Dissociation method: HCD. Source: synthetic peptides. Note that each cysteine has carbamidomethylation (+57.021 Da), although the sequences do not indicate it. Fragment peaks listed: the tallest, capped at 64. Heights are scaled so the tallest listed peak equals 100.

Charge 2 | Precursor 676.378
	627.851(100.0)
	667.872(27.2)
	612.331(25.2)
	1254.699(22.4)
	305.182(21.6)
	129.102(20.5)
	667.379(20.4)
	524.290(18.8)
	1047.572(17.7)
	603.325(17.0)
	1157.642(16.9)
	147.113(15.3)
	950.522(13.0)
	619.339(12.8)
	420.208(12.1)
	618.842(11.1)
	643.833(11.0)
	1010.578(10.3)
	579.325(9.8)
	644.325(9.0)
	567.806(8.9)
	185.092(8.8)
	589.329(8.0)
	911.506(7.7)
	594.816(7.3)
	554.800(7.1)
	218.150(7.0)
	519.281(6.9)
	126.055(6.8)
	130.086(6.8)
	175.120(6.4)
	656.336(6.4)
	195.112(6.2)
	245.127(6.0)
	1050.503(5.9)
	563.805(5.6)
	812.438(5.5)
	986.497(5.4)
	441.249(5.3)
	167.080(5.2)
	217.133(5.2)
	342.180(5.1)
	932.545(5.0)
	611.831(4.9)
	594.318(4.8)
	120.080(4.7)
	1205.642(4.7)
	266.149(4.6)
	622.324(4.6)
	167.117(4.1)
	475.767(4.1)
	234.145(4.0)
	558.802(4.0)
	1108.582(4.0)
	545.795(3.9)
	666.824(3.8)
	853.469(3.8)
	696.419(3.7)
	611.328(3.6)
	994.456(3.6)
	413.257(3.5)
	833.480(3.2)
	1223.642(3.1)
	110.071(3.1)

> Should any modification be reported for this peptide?
No.

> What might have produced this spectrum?
PPFVVRHVDSAK
Probability: 0.99

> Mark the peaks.
147.113: y1, 218.150: y2, 305.182: y3, 420.208: y4, 519.281: y5, 656.336: y6, 812.438: y7, 911.506: y8, 1010.578: y9, 1157.642: y10, 579.325: y10^2+, 1254.699: y11, 627.851: y11^2+, 195.112: b2, 342.180: b3, 441.249: b4, 696.419: b6, 833.480: b7, 932.545: b8, 1047.572: b9, 524.290: b9^2+, 567.806: b10^2+, 1205.642: b11, 603.325: b11^2+, 129.102: y1-H2O, 130.086: y1-NH3, 618.842: y11-H2O^2+, 619.339: y11-NH3^2+, 558.802: b10-H2O^2+, 594.318: b11-H2O^2+, 594.816: b11-NH3^2+, 167.117: a2, 413.257: a4, 667.379: prec-H2O^2+, 217.133: int. PF-CO, 245.127: int. PF, 110.071: imm H, 120.080: imm F

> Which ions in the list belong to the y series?
y1, y2, y3, y4, y5, y6, y7, y8, y9, y10 and y11.